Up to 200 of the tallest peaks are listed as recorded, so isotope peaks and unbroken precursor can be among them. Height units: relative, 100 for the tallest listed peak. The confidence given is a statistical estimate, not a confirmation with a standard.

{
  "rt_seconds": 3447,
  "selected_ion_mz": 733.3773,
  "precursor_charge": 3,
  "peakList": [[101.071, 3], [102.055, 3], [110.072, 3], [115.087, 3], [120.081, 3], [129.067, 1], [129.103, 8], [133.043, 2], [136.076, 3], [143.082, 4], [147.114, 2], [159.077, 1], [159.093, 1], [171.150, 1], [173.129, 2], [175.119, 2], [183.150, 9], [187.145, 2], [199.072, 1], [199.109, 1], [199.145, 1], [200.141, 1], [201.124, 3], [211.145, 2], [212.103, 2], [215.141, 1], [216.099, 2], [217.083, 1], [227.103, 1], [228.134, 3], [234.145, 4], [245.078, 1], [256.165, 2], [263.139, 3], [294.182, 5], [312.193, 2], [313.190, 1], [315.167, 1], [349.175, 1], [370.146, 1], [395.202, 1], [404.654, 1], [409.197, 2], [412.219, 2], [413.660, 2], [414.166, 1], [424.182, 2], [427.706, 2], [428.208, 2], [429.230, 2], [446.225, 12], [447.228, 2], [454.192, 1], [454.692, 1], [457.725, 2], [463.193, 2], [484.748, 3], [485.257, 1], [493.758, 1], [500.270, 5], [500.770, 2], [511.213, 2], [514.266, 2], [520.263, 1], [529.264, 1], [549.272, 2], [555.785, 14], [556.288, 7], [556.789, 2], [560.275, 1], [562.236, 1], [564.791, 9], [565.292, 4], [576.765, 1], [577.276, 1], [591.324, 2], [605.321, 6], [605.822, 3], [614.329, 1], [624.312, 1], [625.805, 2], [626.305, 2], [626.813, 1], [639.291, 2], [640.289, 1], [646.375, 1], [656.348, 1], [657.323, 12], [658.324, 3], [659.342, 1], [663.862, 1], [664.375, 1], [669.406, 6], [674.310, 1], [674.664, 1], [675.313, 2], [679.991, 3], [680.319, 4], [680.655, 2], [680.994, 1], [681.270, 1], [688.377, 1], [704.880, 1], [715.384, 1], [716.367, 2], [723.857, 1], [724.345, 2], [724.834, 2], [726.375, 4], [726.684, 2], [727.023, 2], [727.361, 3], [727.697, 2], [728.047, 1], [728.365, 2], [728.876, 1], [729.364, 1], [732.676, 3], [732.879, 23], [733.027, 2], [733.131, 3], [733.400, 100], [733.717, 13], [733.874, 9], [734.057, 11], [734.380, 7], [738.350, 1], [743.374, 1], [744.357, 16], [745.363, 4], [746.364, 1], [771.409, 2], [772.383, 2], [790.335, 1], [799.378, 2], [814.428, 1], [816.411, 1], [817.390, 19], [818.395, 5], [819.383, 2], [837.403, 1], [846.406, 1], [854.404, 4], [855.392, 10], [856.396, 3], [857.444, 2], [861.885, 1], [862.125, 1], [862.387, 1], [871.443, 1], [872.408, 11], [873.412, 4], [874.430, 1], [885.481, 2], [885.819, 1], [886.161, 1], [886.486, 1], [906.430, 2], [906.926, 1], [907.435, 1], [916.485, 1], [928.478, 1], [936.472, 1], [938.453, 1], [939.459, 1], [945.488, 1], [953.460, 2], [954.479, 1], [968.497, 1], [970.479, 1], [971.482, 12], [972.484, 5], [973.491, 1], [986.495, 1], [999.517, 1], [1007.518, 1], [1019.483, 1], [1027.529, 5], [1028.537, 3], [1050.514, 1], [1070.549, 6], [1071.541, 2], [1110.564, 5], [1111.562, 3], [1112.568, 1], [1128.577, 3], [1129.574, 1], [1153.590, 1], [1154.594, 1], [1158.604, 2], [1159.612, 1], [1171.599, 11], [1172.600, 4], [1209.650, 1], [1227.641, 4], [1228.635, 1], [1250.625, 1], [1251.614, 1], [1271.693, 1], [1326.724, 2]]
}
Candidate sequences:
#1 AALGKDTC(+57.02)PITVVQSPNPN(+0.98)SK 0.95
Mods: carbamidomethylation on C8 and deamidation on N19
Calculated monoisotopic mass: 2197.1049 Da
Precursor error: +2.4 ppm
Backbone bonds with an ion: 16 of 20
Neutral mass: 2197.110 Da
Annotation:
Imm-Q	101.071
a2	115.087
y1-H2O	129.103
Imm-C(cam)	133.043
b2	143.082
y1	147.114
internal VV-CO	171.150
internal TV-CO	173.129
internal PI-CO	183.150
internal IT-CO	187.145
internal DT-H2O	199.072
internal VV	199.145
internal VQ-CO	200.141
internal TV	201.124
internal PI	211.145
internal PN	212.103
internal IT	215.141
internal QS	216.099
internal DT	217.083
internal VQ	228.134
y2	234.145
b3	256.165
internal PIT-H2O	294.182
internal PIT	312.193
b4	313.190
internal VQS	315.167
y3	349.175
b8++	409.197
internal VQSP	412.219
internal NPN(+0.98)S	414.166
internal PNPN(+0.98)	424.182
y8-H2O++	427.706
y4	446.225
y4 iso1	447.228
b9++	457.725
internal PNPN(+0.98)S	511.213
b10++	514.266
b11-H2O++	555.785
b11-H2O++ iso1	556.288
b11-H2O++ iso2	556.789
y5	560.275
b11++	564.791
b11++ iso1	565.292
b12-H2O++	605.321
b12-H2O++ iso1	605.822
b12++	614.329
y6	657.323
y6 iso1	658.324
b13++	663.862
y7	744.357
y7 iso1	745.363
y7 iso2	746.364
b15++	771.409
b8-H2O	799.378
b8	817.390
b8 iso1	818.395
y8-H2O	854.404
y8-NH3	855.392
y8-NH3 iso1	856.396
y8	872.408
y8 iso1	873.412
b18-H2O++	916.485
y9-H2O	953.460
y9	971.482
y9 iso1	972.484
y9 iso2	973.491
b10	1027.529
b10 iso1	1028.537
y10	1070.549
b11-H2O	1110.564
b11-H2O iso1	1111.562
b11-H2O iso2	1112.568
b11	1128.577
b11 iso1	1129.574
y11-H2O	1153.590
y11-H2O iso1	1154.594
y11	1171.599
y11 iso1	1172.600
b12	1227.641
b12 iso1	1228.635
b13	1326.724

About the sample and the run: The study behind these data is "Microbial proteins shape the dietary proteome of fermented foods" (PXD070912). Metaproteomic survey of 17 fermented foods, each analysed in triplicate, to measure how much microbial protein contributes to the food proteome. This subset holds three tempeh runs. Enzyme: trypsin. The measurements used Orbitrap Exploris 480 as the mass spectrometer and HCD for fragmentation.